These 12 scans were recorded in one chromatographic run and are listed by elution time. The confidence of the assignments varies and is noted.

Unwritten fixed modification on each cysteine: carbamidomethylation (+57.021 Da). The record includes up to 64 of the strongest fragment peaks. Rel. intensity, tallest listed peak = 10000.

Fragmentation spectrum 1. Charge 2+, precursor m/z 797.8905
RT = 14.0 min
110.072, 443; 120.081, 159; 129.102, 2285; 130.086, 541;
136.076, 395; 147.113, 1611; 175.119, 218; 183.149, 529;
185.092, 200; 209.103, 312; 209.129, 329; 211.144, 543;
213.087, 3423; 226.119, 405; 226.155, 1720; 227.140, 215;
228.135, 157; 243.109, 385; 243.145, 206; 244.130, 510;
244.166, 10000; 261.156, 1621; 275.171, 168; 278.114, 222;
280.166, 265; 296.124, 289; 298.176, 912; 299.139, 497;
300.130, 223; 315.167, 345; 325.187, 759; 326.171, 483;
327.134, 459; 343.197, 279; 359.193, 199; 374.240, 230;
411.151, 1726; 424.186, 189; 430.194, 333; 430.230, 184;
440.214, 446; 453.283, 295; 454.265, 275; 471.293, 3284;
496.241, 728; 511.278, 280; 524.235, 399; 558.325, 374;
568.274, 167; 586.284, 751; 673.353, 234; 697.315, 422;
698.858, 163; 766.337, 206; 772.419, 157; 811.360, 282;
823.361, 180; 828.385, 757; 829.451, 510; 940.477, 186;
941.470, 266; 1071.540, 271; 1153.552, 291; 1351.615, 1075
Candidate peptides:
#1 (pyro)-QSPDINQGVDKADPK [firm, 99%]
Theoretical neutral mass: 1593.7635 Da
Precursor neutral mass: 1593.766 Da
Fragment ions:
- 147.113: y1
- 244.166: y2
- 359.193: y3
- 430.230: y4
- 558.325: y5
- 673.353: y6
- 772.419: y7
- 1071.540: y10
- 698.858: y13^2
- 296.124: b3
- 411.151: b4
- 524.235: b5
- 766.337: b7
- 823.361: b8
- 1351.615: b13
- 129.102: y1-18
- 130.086: y1-17
- 226.155: y2-18
- 227.140: y2-17
- 940.477: y9-17
- 278.114: b3-18
- 496.241: a5
- 185.092: SP internal
- 213.087: PD internal
- 228.135: IN internal
- 243.109: NQ internal
- 244.130: DK internal
- 300.130: NQG internal
- 315.167: DKA internal
- 326.171: PDI internal
- 343.197: VDK internal
- 430.194: DKAD internal
- 440.214: PDIN internal
- 568.274: PDINQ internal

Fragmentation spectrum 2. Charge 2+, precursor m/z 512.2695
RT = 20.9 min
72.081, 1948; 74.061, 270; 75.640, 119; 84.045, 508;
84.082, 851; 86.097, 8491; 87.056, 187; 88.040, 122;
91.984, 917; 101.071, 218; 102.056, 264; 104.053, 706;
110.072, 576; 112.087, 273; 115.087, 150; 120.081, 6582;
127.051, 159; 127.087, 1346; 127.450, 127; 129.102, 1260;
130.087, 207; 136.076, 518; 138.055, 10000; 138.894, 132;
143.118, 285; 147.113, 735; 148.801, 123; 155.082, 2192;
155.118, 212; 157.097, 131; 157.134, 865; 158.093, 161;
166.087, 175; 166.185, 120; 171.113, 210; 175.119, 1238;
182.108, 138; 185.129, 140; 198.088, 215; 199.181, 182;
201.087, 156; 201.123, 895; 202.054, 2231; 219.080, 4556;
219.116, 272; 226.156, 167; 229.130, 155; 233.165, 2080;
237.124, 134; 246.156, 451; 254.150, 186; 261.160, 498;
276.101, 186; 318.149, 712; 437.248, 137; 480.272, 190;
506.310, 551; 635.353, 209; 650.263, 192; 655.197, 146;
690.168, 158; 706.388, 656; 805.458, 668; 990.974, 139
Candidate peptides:
#1 AM(ox)VAEFLAR [firm, 99%]
Theoretical neutral mass: 1022.5219 Da
Precursor neutral mass: 1022.524 Da
Fragment ions:
- 175.119: y1
- 246.156: y2
- 506.310: y4
- 635.353: y5
- 706.388: y6
- 805.458: y7
- 219.080: b2
- 318.149: b3
- 158.093: y1-17
- 229.130: y2-17
- 155.082: b2-64
- 254.150: b3-64
- 480.272: parent-64^2
- 143.118: VA-28 internal
- 157.134: LA-28 internal
- 171.113: VA internal
- 185.129: LA internal
- 201.087: AE internal
- 233.165: FL-28 internal
- 261.160: FL internal
- 72.081: immonium V
- 84.045: immonium E-18
- 86.097: immonium L/I
- 102.056: immonium E
- 104.053: immonium M
- 112.087: immonium R-17
- 120.081: immonium F

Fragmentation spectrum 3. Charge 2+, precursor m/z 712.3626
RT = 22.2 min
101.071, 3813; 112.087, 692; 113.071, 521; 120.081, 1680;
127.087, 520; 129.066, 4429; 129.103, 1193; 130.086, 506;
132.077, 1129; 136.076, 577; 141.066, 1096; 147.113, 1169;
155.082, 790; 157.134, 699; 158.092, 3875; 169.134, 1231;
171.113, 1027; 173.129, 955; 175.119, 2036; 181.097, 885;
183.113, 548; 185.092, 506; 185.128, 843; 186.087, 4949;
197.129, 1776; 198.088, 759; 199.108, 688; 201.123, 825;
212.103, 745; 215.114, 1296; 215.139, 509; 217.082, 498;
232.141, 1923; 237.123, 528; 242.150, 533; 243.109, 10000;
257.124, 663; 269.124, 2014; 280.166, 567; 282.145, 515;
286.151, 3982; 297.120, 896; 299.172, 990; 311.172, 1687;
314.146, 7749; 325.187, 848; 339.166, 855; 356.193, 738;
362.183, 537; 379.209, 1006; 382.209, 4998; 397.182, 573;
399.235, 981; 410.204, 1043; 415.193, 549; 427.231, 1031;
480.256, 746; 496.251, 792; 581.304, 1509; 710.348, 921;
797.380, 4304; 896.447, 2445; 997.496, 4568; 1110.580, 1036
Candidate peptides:
#1 GANALTVSETTFGR [firm, 99%]
Theoretical neutral mass: 1422.7103 Da
Precursor neutral mass: 1422.711 Da
Fragment ions:
- 175.119: y1
- 232.141: y2
- 379.209: y3
- 480.256: y4
- 581.304: y5
- 710.348: y6
- 797.380: y7
- 896.447: y8
- 997.496: y9
- 1110.580: y10
- 129.066: b2
- 243.109: b3
- 314.146: b4
- 427.231: b5
- 158.092: y1-17
- 362.183: y3-17
- 297.120: b4-17
- 410.204: b5-17
- 101.071: a2
- 215.114: a3
- 286.151: a4
- 399.235: a5
- 157.134: AL-28 internal
- 173.129: TV-28 internal
- 183.113: TV-18 internal
- 185.128: AL internal
- 186.087: AN internal
- 197.129: LT-18 internal
- 201.123: TV internal
- 215.139: LT internal
- 217.082: SE internal
- 257.124: ANA internal
- 299.172: NAL internal
- 112.087: immonium R-17
- 120.081: immonium F

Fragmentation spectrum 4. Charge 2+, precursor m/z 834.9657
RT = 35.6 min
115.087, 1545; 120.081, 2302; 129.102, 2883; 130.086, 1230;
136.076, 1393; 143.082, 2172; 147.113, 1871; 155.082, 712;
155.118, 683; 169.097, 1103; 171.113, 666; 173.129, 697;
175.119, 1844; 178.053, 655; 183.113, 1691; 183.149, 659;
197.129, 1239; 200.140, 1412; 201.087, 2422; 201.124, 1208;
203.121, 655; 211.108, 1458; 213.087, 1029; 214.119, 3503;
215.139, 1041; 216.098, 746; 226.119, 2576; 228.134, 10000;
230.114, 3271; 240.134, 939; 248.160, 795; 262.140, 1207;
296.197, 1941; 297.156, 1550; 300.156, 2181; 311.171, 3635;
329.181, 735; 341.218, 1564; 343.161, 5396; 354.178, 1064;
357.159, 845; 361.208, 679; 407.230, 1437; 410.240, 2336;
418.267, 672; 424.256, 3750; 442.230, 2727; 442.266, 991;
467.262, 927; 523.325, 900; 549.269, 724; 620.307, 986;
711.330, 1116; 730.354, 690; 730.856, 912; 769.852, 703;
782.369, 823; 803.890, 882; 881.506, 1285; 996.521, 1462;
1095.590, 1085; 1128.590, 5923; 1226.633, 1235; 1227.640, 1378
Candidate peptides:
#1 LNITVPAANIEDAVTK [good, 90%]
Theoretical neutral mass: 1667.9094 Da
Precursor neutral mass: 1667.917 Da
Fragment ions:
- 147.113: y1
- 248.160: y2
- 418.267: y4
- 1128.590: y11
- 228.134: b2
- 341.218: b3
- 442.266: b4
- 129.102: y1-18
- 130.086: y1-17
- 211.108: b2-17
- 424.256: b4-18
- 523.325: b5-18
- 200.140: a2
- 240.134: PAA internal
- 311.171: NIT-18 internal
- 329.181: NIT internal
- 354.178: PAAN internal
- 467.262: PAANI internal

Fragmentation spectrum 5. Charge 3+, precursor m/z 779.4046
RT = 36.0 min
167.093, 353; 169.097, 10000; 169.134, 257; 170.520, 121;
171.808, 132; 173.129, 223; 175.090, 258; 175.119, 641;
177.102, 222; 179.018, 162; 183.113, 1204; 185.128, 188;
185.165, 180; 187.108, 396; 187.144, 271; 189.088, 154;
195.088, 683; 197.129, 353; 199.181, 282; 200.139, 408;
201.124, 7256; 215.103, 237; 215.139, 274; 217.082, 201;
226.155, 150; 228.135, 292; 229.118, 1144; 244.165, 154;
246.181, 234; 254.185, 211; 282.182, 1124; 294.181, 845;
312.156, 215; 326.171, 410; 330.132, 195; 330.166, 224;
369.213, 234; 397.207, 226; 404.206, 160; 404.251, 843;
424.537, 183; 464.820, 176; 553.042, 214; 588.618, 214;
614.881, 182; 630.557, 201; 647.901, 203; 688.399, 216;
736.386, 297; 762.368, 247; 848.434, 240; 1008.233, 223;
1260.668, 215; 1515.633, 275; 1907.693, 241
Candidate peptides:
#1 DLPAITLDGHQVEVCGNIGTVK [good, 90%]
Theoretical neutral mass: 2335.1842 Da
Precursor neutral mass: 2335.192 Da
Fragment ions:
- 246.181: y2
- 404.251: y4
- 688.399: y7
- 848.434: y8
- 229.118: b2
- 326.171: b3
- 397.207: b4
- 1260.668: b12
- 201.124: a2
- 369.213: a4
- 282.182: LPA internal
- 312.156: TLD-18 internal
- 330.166: TLD internal

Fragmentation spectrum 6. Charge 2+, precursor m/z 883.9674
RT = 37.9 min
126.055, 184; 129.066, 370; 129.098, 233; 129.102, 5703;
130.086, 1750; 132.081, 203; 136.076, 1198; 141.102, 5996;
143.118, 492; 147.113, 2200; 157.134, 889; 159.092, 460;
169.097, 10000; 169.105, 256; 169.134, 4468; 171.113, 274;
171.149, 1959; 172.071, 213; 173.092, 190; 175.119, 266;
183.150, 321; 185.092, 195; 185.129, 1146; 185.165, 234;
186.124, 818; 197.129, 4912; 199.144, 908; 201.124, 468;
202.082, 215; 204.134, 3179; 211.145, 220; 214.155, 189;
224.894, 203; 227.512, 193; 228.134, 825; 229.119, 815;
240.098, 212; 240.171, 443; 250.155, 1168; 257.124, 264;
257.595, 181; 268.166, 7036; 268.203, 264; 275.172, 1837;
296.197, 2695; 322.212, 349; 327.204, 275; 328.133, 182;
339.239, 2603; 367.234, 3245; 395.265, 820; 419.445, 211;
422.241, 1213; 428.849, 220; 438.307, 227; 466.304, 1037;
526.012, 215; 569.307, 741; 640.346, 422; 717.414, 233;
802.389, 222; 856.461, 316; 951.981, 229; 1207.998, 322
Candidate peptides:
#1 APVVVQFSNGGAAFFAGK [firm, 99%]
Theoretical neutral mass: 1765.9152 Da
Precursor neutral mass: 1765.920 Da
Fragment ions:
- 147.113: y1
- 204.134: y2
- 275.172: y3
- 422.241: y4
- 569.307: y5
- 640.346: y6
- 169.097: b2
- 268.166: b3
- 367.234: b4
- 466.304: b5
- 129.102: y1-18
- 130.086: y1-17
- 186.124: y2-18
- 250.155: b3-18
- 141.102: a2
- 240.171: a3
- 339.239: a4
- 438.307: a5
- 129.066: GA internal
- 169.134: PV-28 internal
- 171.149: VV-28 internal
- 172.071: NG internal
- 197.129: PV internal
- 199.144: VV internal
- 202.082: SN internal
- 228.134: VQ internal
- 257.124: GGAA internal
- 296.197: PVV internal
- 327.204: VVQ internal
- 395.265: PVVV internal

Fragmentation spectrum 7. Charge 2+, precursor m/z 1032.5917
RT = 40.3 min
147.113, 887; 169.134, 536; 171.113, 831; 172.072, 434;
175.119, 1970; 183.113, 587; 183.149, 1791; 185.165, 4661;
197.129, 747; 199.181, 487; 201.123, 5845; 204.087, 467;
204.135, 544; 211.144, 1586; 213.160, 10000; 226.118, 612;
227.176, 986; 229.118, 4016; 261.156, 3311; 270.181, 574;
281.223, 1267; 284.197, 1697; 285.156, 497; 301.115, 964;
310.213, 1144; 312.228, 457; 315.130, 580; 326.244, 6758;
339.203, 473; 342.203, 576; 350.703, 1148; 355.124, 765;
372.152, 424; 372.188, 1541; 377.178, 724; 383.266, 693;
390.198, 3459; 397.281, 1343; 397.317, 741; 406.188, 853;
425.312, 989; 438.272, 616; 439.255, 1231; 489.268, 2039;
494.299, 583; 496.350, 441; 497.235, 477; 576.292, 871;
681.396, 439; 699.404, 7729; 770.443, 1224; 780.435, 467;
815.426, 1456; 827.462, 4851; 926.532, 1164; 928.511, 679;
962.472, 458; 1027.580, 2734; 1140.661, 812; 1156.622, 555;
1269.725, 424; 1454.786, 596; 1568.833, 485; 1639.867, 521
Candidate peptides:
#1 VLLVANGEQITVGAPLVEGGK [firm, 99%]
Theoretical neutral mass: 2063.1627 Da
Precursor neutral mass: 2063.169 Da
Fragment ions:
- 147.113: y1
- 204.135: y2
- 261.156: y3
- 390.198: y4
- 489.268: y5
- 699.404: y7
- 770.443: y8
- 827.462: y9
- 926.532: y10
- 1027.580: y11
- 1140.661: y12
- 1454.786: y15
- 1568.833: y16
- 1639.867: y17
- 213.160: b2
- 326.244: b3
- 425.312: b4
- 496.350: b5
- 372.188: y4-18
- 681.396: y7-18
- 185.165: a2
- 397.317: a4
- 171.113: VA internal
- 172.072: NG internal
- 183.113: TV-18 internal
- 183.149: PL-28 internal
- 199.181: LL-28 internal
- 201.123: TV internal
- 211.144: PL internal
- 226.118: GAP internal
- 227.176: LL internal
- 229.118: VE internal
- 284.197: LVA internal
- 285.156: VAN internal
- 301.115: NGE internal
- 310.213: PLV internal
- 315.130: GEQ internal
- 339.203: GAPL internal
- 342.203: LVE internal
- 372.152: ANGE internal
- 397.281: LLVA internal
- 439.255: PLVE internal

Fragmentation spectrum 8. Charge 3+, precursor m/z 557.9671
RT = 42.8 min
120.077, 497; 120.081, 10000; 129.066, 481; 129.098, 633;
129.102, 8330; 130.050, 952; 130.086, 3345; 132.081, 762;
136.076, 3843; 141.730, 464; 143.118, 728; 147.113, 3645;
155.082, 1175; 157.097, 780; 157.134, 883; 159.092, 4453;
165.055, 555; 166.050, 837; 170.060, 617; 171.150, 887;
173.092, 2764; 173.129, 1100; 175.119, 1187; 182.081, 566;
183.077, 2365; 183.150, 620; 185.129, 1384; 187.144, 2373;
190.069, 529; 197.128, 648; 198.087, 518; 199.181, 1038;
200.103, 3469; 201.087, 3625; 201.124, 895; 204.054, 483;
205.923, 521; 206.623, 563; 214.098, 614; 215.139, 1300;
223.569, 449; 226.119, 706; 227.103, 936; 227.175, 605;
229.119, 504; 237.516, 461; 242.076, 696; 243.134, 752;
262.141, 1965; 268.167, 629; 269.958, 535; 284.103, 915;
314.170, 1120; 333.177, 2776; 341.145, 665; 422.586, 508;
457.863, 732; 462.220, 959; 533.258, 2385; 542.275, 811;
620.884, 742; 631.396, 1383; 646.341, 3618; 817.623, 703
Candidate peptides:
#1 AQAELEVATILAEADK [good, 90%]
Theoretical neutral mass: 1670.8727 Da
Precursor neutral mass: 1670.879 Da
Fragment ions:
- 147.113: y1
- 262.141: y2
- 333.177: y3
- 462.220: y4
- 533.258: y5
- 646.341: y6
- 200.103: b2
- 129.102: y1-18
- 130.086: y1-17
- 183.077: b2-17
- 314.170: AEL internal

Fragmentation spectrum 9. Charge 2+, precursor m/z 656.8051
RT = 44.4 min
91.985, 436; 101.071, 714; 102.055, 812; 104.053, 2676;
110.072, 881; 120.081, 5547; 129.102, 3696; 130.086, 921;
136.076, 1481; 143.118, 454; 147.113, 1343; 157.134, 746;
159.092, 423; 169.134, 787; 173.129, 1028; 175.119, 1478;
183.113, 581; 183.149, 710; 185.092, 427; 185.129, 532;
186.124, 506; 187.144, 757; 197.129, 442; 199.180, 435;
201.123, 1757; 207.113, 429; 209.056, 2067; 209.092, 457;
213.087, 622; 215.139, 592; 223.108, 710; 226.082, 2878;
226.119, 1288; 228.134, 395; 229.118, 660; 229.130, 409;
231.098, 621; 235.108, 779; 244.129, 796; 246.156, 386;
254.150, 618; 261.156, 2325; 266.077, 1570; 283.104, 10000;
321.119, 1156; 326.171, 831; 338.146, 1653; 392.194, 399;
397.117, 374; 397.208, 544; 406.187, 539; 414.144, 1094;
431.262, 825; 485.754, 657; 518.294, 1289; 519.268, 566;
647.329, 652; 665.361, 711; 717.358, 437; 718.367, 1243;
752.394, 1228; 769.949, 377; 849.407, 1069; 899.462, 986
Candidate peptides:
#1 (pyro)-QNGMFSFSGLNK [firm, 99%]
Theoretical neutral mass: 1311.5918 Da
Precursor neutral mass: 1311.596 Da
Fragment ions:
- 147.113: y1
- 261.156: y2
- 431.262: y4
- 518.294: y5
- 665.361: y6
- 752.394: y7
- 899.462: y8
- 226.082: b2
- 283.104: b3
- 414.144: b4
- 129.102: y1-18
- 130.086: y1-17
- 244.129: y2-17
- 209.056: b2-17
- 266.077: b3-17
- 397.117: b4-17
- 207.113: FS-28 internal
- 228.134: LN internal
- 235.108: FS internal
- 101.071: immonium Q
- 104.053: immonium M
- 120.081: immonium F

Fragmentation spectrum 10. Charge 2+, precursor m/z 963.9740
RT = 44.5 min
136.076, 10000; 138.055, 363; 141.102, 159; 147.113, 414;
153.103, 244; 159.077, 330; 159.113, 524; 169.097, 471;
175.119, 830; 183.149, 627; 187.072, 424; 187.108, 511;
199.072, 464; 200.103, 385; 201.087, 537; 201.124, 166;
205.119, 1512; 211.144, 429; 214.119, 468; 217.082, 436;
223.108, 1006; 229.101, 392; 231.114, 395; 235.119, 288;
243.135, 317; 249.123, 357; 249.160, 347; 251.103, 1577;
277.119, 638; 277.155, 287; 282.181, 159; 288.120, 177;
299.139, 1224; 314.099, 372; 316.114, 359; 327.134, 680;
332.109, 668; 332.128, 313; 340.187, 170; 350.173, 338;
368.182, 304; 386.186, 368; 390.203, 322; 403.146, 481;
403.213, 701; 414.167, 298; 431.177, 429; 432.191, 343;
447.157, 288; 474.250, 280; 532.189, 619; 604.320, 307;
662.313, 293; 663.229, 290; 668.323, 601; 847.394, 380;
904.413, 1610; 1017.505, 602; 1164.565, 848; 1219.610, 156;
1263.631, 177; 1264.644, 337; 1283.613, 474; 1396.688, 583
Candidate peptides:
#1 VNM(ox)AVHPLEFELYYSV [good, 90%]
Theoretical neutral mass: 1925.9233 Da
Precursor neutral mass: 1925.933 Da
Fragment ions:
- 205.119: y2
- 368.182: y3
- 214.119: b2
- 432.191: b4
- 668.323: b6
- 1283.613: b11
- 1396.688: b12
- 187.108: y2-18
- 350.173: y3-18
- 604.320: b6-64
- 1219.610: b11-64
- 340.187: PLE internal
- 390.203: LEF internal
- 414.167: YYS internal
- 136.076: immonium Y

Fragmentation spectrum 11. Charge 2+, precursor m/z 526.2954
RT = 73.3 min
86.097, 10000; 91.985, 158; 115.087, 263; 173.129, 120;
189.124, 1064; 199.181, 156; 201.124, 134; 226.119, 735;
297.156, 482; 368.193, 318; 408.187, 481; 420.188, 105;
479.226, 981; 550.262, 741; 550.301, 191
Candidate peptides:
#1 (pyro)-QAPQAALSLLG [good, 90%]
Theoretical neutral mass: 1050.5710 Da
Precursor neutral mass: 1050.576 Da
Fragment ions:
- 189.124: y2
- 408.187: b4
- 479.226: b5
- 550.262: b6
- 173.129: LS-28 internal
- 201.124: LS internal
- 226.119: PQ internal
- 297.156: APQ internal
- 368.193: APQA internal
- 86.097: immonium L/I

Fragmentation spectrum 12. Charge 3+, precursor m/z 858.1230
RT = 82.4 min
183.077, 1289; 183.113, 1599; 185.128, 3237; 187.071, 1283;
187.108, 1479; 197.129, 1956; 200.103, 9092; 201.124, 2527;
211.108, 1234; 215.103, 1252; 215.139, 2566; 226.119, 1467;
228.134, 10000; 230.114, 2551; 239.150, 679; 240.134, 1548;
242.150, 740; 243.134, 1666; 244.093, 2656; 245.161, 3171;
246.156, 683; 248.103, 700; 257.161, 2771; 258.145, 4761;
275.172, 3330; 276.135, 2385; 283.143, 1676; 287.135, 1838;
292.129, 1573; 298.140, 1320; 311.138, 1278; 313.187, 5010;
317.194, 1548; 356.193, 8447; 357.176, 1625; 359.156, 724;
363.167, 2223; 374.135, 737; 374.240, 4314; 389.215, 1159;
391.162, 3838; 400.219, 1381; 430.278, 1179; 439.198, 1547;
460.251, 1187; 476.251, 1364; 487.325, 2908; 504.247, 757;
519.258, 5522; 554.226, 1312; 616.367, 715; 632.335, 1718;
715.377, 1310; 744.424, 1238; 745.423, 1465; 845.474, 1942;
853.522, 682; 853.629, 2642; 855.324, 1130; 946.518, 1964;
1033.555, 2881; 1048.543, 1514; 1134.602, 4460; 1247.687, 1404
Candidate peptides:
#1 ELELNDVLIVTGEVDENLFLAAR [tentative, 60%]
Precursor neutral mass: 2571.347 Da
Fragment ions:
- 246.156: y2
- 317.194: y3
- 430.278: y4
- 1048.543: y9
- 243.134: b2
- 215.139: a2

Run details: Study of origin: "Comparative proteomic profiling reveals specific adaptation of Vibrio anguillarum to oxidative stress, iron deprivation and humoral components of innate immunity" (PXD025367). Taxon: Vibrio anguillarum. The protease here was trypsin. Run on Q Exactive, fragmented with HCD.